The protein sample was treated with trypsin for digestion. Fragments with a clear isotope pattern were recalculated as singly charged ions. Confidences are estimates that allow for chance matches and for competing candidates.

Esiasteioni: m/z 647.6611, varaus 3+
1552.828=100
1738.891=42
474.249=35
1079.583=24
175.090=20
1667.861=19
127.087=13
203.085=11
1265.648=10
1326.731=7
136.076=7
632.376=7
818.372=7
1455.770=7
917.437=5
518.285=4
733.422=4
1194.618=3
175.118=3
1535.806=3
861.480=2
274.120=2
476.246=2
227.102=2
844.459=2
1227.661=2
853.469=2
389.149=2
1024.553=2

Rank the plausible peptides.
AMADPEVQQILRDPAMR - 99%

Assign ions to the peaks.
a2: 175.09
y1: 175.12
b2: 203.09
int(PE): 227.10
b3: 274.12
b4: 389.15
y4: 474.25
y10: 1227.66
y11: 1326.73
y12: 1455.77
y13-NH3: 1535.81
y13: 1552.83
y14: 1667.86
y15: 1738.89

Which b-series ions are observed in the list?
b2, b3 and b4.

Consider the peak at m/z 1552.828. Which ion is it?
The peak at m/z 1552.828 is the ion y13, which here means the last 13 residues (PEVQQILRDPAMR), charge 1+.

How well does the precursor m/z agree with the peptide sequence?
Computed m/z 647.6609, giving +0.3 ppm error.